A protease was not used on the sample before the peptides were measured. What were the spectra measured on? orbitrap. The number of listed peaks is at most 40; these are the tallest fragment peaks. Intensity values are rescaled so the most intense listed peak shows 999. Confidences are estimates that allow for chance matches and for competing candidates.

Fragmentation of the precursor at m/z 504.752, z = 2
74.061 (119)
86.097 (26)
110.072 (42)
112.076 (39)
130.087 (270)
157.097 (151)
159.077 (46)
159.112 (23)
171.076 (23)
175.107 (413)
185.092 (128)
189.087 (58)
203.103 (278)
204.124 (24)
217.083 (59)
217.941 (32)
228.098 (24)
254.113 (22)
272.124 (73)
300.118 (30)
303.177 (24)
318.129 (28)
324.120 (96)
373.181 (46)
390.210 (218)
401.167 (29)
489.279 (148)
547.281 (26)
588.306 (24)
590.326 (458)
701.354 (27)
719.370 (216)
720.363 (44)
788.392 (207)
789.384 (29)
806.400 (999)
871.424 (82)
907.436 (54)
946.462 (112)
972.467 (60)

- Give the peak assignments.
  303.177 → y2
390.210 → y3
489.279 → y4
590.326 → y5
719.370 → y6
806.400 → y7
203.103 → b2
373.181 → y3-NH3
701.354 → y6-H2O
788.392 → y7-H2O
185.092 → b2-H2O
272.124 → b3-H2O
401.167 → b4-H2O
74.061 → a1
175.107 → a2
171.076 → internal TS-H2O
189.087 → internal TS
217.083 → internal SE
300.118 → internal TSE-H2O
318.129 → internal TSE

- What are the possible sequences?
  1. TTSETVSQR, high

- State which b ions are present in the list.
  b2.

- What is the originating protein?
  AF4/FMR2 family member 2 (AFF2, P51816), residues 616 to 624.

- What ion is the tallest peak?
  At m/z 806.400 the ion is y7, which denotes the last 7 residues (SETVSQR), charge 1+.